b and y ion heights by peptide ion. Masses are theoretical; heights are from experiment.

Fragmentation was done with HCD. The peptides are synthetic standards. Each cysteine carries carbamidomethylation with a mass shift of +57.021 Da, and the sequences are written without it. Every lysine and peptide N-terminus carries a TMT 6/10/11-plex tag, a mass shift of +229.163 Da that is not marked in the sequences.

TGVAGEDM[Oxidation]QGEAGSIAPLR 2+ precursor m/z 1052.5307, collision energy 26
175.119 26 y1
331.218 30 b1
385.256 37 y3
388.239 11 b2
456.293 26 y4
487.308 52 b3
558.345 36 b4
569.377 5 y5
615.366 9 b5
656.409 4 y6
713.430 13 y7
744.409 27 b6
784.468 38 y8
859.436 100 b7
913.510 6 y9
970.532 8 y10
1006.471 8 b8
1098.590 6 y11
1134.530 7 b9
1245.626 42 y12
1320.594 11 b11
1360.653 8 y13
1546.717 6 y15
1617.754 4 y16

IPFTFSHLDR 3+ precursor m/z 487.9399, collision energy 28
175.119 32 y1
270.648 55 y4++
290.146 15 y2
314.164 56 y5++
343.254 82 b1
387.698 35 y6++
403.230 59 y3
438.222 20 y7++
440.307 5 b2
530.295 13 b7++
540.289 77 y4
560.283 21 y9++
586.837 5 b8++
587.375 79 b3
627.321 100 y5
644.350 16 b9++
688.423 79 b4
774.389 55 y6
835.492 18 b5
875.437 18 y7
922.524 19 b6

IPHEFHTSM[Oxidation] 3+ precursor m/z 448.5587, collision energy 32
166.053 42 y1
253.085 20 y2
289.187 32 b3++
343.254 100 b1
353.708 44 b4++
354.133 3 y3
427.242 23 b5++
440.307 33 b2
491.192 5 y4
495.772 39 b6++
501.211 2 y8++
546.295 8 b7++
577.366 21 b3
589.811 5 b8++
638.260 5 y5
706.409 37 b4
767.303 6 y6
853.477 46 b5
904.362 2 y7